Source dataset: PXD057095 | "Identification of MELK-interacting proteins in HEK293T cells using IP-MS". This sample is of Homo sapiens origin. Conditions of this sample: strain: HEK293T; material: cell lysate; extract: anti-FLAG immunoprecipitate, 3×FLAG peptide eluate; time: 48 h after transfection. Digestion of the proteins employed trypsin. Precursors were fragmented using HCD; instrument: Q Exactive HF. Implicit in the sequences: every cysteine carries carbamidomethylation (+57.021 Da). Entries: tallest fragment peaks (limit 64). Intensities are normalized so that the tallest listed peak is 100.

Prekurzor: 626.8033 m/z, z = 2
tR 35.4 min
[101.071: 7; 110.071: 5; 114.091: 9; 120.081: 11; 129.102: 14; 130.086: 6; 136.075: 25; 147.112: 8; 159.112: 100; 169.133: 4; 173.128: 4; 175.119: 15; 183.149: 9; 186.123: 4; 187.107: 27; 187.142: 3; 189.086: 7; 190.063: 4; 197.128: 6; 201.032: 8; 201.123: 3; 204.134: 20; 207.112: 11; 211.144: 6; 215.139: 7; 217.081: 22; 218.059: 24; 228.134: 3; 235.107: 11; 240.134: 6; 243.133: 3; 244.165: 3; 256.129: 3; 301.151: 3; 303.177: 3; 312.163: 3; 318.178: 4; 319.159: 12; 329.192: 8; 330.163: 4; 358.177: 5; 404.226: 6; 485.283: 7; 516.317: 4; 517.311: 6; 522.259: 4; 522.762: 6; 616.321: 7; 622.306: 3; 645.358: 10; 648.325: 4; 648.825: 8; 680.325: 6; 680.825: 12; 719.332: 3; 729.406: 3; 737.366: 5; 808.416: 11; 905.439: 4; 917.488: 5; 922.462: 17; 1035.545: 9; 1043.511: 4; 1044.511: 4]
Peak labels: 175.12 (y1 +R), 516.32 (y4 +ELV), 645.36 (y5 +E), 808.42 (y6 +Y), 922.46 (y7 +N), 1035.55 (y8 +I), 218.06 (b2 +GC), 905.44 (y7-NH3), 190.06 (a2), 136.08 (imm Y)
Top hit: GCINYEELVR
Estimated probability: 99%
Modified residues: only the fixed ones
Elemental formula: C53H85N15O18S
Calculated monoisotopic mass: 1251.5918 Da
Precursor error: +0.2 ppm
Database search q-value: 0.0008
Protein match: Isoform Smooth muscle of Myosin light polypeptide 6 (MYL6, P60660-2)
Location: 137-146
Protein's organism: Homo sapiens
Precursor neutral mass: 1251.592 Da
Termini: one end was not made by the enzyme
Residues the ladder does not order: G1-C2, E7-V9